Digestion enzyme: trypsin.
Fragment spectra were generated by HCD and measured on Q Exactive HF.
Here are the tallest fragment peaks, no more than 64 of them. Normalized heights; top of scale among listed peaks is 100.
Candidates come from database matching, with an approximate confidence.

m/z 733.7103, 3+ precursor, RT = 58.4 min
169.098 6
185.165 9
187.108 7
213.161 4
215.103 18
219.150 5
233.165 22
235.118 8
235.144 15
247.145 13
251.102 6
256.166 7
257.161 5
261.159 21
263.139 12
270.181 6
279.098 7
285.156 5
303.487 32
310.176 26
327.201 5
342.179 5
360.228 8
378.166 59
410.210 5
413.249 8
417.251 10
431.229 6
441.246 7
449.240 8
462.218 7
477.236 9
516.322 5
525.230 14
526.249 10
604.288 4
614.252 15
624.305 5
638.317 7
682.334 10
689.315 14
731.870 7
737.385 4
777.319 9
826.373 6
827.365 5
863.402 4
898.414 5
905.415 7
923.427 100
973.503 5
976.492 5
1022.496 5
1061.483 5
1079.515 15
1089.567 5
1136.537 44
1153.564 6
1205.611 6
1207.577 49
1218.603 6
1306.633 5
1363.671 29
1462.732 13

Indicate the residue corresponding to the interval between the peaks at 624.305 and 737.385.
The step is 113.080; leucine or isoleucine (L/I) has residue mass 113.084 and matches it.

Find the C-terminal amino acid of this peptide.
It is lysine (K).

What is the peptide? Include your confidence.
VDYVFIVGVAGGVPHYTDYK
Est. probability: 99%

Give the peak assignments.
310.176 y2, 526.249 y4, 689.315 y5, 826.373 y6, 923.427 y7, 462.218 y7++, 1022.496 y8, 1079.515 y9, 1136.537 y10, 1207.577 y11, 604.288 y11++, 1306.633 y12, 1363.671 y13, 682.334 y13++, 1462.732 y14, 731.870 y14++, 215.103 b2, 378.166 b3, 477.236 b4, 624.305 b5, 737.385 b6, 905.415 y7-H2O, 187.108 a2, 449.240 a4, 185.165 int IV-CO, 213.161 int IV, 219.150 int VF-CO, 233.165 int FI-CO, 235.118 int PH, 235.144 int YV-CO, 247.145 int VF, 251.102 int DY-CO, 256.166 int VGV, 261.159 int FI, 263.139 int YV, 270.181 int IVG, 279.098 int DY, 285.156 int GVAG, 327.201 int VGVA, 360.228 int VFI, 410.210 int YVF, 417.251 int FIVG, 777.319 int PHYTDY

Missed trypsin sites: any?
Missed cleavages: none.

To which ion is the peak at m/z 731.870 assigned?
Ion y14++ is the peak at m/z 731.870: the last 14 residues (VGVAGGVPHYTDYK), charge 2+.